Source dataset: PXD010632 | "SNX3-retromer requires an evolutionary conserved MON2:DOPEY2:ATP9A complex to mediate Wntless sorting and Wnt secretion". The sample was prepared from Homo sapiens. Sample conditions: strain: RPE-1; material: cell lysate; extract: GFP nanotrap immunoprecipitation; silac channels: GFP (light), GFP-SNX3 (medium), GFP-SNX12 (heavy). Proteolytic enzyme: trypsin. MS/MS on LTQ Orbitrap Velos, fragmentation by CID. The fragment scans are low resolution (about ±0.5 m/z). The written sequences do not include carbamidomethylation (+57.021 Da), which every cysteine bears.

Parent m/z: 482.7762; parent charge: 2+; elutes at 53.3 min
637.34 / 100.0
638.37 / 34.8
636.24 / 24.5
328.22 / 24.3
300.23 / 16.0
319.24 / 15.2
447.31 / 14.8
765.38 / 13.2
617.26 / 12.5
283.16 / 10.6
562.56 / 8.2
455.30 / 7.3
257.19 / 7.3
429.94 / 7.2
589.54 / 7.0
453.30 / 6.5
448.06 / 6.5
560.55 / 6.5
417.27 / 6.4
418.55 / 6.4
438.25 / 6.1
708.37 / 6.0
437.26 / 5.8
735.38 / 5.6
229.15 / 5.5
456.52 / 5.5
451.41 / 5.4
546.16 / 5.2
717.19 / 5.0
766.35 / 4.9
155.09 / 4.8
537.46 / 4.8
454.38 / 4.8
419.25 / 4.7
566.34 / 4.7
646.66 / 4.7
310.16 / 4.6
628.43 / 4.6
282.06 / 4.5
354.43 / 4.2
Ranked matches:
1) AGAGAPELLR[Label:13C(6)15N(4)]: 99%
PTMs: a heavy SILAC label on R10
Elemental formula: C35[13C]6H71N9[15N]4O13
Error: +0.2 ppm
Bonds covered: 4 of 9
Observed mass: 963.538 Da
Stretches of unproven order: G2-A3, P6-R10
Peak annotations:
y5: 637.34
y5 M+1: 638.37
b5: 328.22
y5²⁺: 319.24
y9²⁺: 447.31
y7: 765.38
b4: 257.19
y6: 708.37
a4: 229.15
y7 M+1: 766.35
b5-H2O: 310.16